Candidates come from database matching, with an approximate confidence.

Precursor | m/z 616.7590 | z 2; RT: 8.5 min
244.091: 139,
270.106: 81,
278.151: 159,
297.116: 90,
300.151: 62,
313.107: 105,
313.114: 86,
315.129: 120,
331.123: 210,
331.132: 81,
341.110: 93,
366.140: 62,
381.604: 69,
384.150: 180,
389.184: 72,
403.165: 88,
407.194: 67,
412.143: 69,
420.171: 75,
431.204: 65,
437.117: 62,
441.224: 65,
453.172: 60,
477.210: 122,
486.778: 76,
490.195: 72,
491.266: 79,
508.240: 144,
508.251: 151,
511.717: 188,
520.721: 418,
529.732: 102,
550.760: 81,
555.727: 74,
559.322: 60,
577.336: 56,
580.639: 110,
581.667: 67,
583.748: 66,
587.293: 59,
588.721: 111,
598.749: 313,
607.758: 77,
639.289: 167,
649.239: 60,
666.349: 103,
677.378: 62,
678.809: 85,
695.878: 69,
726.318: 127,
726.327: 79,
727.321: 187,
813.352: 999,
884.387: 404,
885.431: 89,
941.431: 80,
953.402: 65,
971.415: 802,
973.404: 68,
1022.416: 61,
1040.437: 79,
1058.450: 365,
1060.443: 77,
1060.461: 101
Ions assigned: 278.15 y2 | 407.19 y3 | 508.24 y4 | 639.29 y5 | 726.32 y6 | 813.35 y7 | 884.39 y8 | 971.42 y9 | 1058.45 y10 | 529.73 y10(2+) | 420.17 b5 | 389.18 y3-18 | 953.40 y9-18 | 477.21 y9-18(2+) | 1040.44 y10-18 | 520.72 y10-18(2+) | 244.09 b3-18 | 331.12 b4-18 | 607.76 parent-18(2+)
Putative IDs:
- SSSSASSMTEMK - firm, 99%
Formula: C46H81N13O22S2; Error: -2.1 ppm; Explained intensity: 53%; Protein: Titin (Ttn, A2ASS6); Location: 35057-35068; Organism: Mus musculus; Observed mass: 1231.503 Da; Stretches of unproven order: M11-K12

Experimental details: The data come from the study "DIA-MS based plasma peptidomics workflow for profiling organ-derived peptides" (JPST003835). The sample material stems from Mus musculus. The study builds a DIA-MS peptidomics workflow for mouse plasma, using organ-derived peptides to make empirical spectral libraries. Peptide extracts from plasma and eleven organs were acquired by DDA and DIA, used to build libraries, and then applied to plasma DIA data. Sample details: material: muscle; extract: endogenous peptide extract. Note that the peptides were measured with no protease digestion. What were the spectra measured on? timsTOF HT.